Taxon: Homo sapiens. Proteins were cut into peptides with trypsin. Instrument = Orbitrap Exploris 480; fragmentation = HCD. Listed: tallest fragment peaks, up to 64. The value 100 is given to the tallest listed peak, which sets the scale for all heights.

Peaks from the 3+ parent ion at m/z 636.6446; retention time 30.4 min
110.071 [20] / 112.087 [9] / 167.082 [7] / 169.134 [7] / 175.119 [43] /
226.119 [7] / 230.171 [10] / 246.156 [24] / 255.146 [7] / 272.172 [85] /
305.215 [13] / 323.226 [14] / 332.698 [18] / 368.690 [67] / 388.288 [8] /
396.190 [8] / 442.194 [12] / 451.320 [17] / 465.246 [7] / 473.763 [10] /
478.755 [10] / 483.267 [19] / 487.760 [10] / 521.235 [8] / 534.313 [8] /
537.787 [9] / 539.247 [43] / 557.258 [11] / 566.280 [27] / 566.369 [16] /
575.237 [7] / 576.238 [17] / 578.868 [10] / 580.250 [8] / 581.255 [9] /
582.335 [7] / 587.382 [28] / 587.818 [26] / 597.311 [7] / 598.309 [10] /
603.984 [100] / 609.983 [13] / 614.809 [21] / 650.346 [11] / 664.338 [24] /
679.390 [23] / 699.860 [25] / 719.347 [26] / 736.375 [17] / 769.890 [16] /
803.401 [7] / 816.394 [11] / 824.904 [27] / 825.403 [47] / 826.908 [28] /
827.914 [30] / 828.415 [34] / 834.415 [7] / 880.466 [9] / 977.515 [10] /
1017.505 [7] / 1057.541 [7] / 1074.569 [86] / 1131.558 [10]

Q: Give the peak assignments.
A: 175.119: y(1), 272.172: y(2), 465.246: b(1), 736.375: b(3), 368.690: b(3)++, 1017.505: b(6), 1131.558: b(7), 566.280: b(7)++, 614.809: b(8)++, 664.338: b(9)++, 699.860: b(10)++, 255.146: y(2)-NH3, 483.267: y(5)-H3PO4, 582.335: y(6)-H3PO4, 679.390: y(7)-H3PO4, 880.466: y(9)-H3PO4, 977.515: y(10)-H3PO4, 1074.569: y(11)-H3PO4, 537.787: y(11)-H3PO4++, 719.347: b(3)-NH3, 816.394: b(4)-NH3, 769.890: b(12)-H3PO4++, 603.984: precursor-H3PO4+++, 396.190: internal-PPSN, 112.087: immonium R-NH3, 305.215: tag ion

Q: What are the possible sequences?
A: (tmtpro)-C(cam)RDPPSNPVAAS(ph)PR
Conf.: near certain, 99%
Not ruled out: none close

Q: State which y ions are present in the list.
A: y1 and y2.

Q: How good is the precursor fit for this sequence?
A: Theory gives m/z 636.6421; the error is then +3.9 ppm.

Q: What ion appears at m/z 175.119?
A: The peak at m/z 175.119 is assigned to y(1), which represents the last residue (R), charge 1+.